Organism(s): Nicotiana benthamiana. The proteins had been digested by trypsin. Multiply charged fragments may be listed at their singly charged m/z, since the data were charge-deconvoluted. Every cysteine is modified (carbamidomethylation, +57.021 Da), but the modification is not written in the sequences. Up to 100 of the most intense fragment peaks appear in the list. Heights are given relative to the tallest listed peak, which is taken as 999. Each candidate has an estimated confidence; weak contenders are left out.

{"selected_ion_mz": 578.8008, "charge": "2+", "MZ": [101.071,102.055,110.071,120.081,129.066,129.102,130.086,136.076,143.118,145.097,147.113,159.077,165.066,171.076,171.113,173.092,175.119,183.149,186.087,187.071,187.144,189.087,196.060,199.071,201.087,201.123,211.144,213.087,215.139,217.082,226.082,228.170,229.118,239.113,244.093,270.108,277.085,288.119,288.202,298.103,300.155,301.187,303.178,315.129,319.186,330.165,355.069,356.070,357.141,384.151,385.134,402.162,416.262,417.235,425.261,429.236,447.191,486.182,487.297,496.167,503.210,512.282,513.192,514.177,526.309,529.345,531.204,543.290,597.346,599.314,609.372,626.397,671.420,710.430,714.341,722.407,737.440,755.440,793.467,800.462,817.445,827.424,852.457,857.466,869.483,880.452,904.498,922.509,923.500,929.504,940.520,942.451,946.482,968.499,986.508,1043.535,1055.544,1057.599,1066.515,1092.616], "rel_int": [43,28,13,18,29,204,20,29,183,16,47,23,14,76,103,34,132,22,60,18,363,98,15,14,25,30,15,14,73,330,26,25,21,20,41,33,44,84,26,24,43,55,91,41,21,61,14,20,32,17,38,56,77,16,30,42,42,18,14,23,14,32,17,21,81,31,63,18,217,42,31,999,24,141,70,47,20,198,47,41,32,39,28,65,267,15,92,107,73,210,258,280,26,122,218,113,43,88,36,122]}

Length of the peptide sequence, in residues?
The peptide has 10 residues.

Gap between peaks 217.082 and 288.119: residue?
For a gap of 71.037, the match is alanine (A), with residue mass 71.037.

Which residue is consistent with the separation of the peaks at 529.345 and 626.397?
Gap 97.052: proline (P), residue mass 97.053.

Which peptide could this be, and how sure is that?
  TDANEPLLQR - secure

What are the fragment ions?
m/z 101.071: immonium Q
m/z 102.055: immonium E
m/z 159.077: int DA-CO
m/z 175.119: y(1)
m/z 183.149: int PL-CO
m/z 186.087: int AN
m/z 187.071: int DA
m/z 189.087: a(2)
m/z 199.071: b(2)-H2O
m/z 211.144: int PL
m/z 217.082: b(2)
m/z 226.082: int NE-H2O
m/z 244.093: int NE
m/z 270.108: b(3)-H2O
m/z 288.119: b(3)
m/z 303.178: y(2)
m/z 315.129: int ANE
m/z 384.151: b(4)-H2O
m/z 385.134: b(4)-NH3
m/z 402.162: b(4)
m/z 416.262: y(3)
m/z 503.210: a(5)
m/z 513.192: b(5)-H2O
m/z 514.177: b(5)-NH3
m/z 529.345: y(4)
m/z 531.204: b(5)
m/z 609.372: y(5)-NH3
m/z 626.397: y(5)
m/z 755.440: y(6)
m/z 852.457: y(7)-NH3
m/z 869.483: y(7)
m/z 922.509: y(8)-H2O
m/z 923.500: y(8)-NH3
m/z 940.520: y(8)
m/z 1055.544: y(9)

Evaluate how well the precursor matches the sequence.
The calculated m/z equals 578.8015; accordingly, the error equals -1.2 ppm.